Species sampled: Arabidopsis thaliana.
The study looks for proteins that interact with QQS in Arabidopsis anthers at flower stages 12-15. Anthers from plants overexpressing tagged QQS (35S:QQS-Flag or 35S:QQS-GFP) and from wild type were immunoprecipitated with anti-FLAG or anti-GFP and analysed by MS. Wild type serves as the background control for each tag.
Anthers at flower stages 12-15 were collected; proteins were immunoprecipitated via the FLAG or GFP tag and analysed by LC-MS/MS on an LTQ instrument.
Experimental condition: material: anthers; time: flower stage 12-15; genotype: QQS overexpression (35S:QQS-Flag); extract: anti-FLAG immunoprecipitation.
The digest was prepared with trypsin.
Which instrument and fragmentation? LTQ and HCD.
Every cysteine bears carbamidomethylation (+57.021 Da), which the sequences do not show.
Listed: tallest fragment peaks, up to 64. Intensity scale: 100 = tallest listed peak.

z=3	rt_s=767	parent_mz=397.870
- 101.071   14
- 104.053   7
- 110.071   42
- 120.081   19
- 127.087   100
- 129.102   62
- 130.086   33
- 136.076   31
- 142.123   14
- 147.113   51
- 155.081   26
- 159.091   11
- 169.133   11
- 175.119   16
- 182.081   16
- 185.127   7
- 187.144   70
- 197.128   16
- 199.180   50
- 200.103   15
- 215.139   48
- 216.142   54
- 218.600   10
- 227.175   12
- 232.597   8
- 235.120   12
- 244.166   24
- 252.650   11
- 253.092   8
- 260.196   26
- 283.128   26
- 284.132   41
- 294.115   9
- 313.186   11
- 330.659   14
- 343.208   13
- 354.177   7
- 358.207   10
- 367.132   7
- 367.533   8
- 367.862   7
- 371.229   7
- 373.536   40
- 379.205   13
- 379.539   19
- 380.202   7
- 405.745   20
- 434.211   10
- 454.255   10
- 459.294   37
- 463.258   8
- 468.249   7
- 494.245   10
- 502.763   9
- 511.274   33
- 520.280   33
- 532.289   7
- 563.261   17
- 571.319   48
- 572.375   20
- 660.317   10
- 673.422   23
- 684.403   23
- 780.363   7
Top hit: TPHPVPEVCR (prob. 0.90)
Modifications: only the fixed ones
Molecular formula: C51H82N16O15S
Calculated monoisotopic mass: 1190.5866 Da
Cleavages seen: 5 of 9
Order taken from the database: T1-P4, V8-C9
Annotation: y1 (175.119) | y3 (434.211) | y4 (563.261) | y5 (660.317) | y5^2+ (330.659) | y6^2+ (380.202) | b5 (532.289) | imm. H (110.071)